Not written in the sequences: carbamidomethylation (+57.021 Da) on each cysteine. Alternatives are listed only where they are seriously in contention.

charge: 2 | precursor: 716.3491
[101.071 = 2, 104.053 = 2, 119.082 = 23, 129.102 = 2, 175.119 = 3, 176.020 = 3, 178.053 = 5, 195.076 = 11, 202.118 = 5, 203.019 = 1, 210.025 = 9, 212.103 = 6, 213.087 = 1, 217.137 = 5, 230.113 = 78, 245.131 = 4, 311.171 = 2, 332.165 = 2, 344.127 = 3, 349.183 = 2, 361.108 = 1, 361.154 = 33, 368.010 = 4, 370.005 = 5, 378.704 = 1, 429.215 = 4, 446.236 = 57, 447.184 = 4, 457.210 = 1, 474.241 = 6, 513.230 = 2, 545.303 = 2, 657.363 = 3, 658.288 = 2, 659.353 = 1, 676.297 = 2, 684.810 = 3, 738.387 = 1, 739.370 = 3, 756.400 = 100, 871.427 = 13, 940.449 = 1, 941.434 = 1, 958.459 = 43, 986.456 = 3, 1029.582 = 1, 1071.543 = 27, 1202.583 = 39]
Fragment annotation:
| m/z | ion |
|---|---|
| 101.071 | imm(Q) |
| 104.053 | imm(M) |
| 175.119 | y1 |
| 202.118 | a2 |
| 212.103 | b2-H2O |
| 213.087 | b2-NH3 |
| 217.137 | int ML-CO |
| 230.113 | b2 |
| 245.131 | int ML |
| 311.171 | int PNV |
| 332.165 | int MLS |
| 344.127 | b3-NH3 |
| 349.183 | y3 |
| 361.154 | b3 |
| 378.704 | y7(2+) |
| 446.236 | y4 |
| 457.210 | b4-NH3 |
| 474.241 | b4 |
| 545.303 | y5 |
| 658.288 | b6-H2O |
| 659.353 | y6 |
| 676.297 | b6 |
| 738.387 | y7-H2O |
| 739.370 | y7-NH3 |
| 756.400 | y7 |
| 871.427 | y8 |
| 940.449 | y9-H2O |
| 941.434 | y9-NH3 |
| 958.459 | y9 |
| 986.456 | b9 |
| 1071.543 | y10 |
| 1202.583 | y11 |
Shortlist: {"TQMLSDPNVPSSR": "firm, 99%"}
Elemental formula: C58H98N18O22S | Monoisotopic mass: 1430.6824 Da | Explained intensity: 85% | Bond coverage: 10 of 12 | Protein match: BON domain-containing protein (PA4426, Q9HVY9) | Taxon: Pseudomonas aeruginosa | Order not shown by the fragments: T1-Q2

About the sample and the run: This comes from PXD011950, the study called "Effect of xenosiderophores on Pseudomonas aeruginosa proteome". Sample organism: Pseudomonas aeruginosa PAO1. Sample details: strain: PAO1; material: cell lysate; medium: iron-starvation medium. Enzymatic digestion was performed using trypsin. For these measurements the instrument was Q Exactive.